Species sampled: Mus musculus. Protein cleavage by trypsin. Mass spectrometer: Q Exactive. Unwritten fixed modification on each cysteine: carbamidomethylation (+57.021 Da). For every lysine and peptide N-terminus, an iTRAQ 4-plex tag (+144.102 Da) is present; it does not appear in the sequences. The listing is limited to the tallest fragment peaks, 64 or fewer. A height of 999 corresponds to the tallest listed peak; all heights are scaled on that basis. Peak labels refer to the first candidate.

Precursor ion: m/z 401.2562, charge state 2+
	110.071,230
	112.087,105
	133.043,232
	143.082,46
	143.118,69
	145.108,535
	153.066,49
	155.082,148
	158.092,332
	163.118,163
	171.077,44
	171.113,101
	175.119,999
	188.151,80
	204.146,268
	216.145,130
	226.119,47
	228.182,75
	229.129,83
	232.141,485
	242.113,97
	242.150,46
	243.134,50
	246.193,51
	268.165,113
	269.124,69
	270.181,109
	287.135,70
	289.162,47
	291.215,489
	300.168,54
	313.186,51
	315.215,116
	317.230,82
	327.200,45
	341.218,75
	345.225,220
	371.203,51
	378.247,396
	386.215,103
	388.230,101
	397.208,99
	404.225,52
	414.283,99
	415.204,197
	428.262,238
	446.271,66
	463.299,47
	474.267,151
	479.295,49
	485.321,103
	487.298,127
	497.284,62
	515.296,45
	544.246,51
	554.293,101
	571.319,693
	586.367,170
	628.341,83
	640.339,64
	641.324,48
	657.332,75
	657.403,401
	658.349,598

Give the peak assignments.
175.119 y1, 145.108 tag ion, 158.092 y1-NH3, 586.367 y6, 216.145 b1, 487.298 y5, 315.215 b2, 270.181 int(VVA), 112.087 immonium R-NH3, 485.321 b4, 388.230 y4, 414.283 b3, 229.129 y2-NH3, 188.151 a1, 341.218 int(VVAA), 300.168 y3-NH3, 313.186 int(VAAA), 371.203 y4-NH3, 242.150 int(VAA)

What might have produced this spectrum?
AVVAAAR
Confidence: 0.98

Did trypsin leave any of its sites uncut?
No.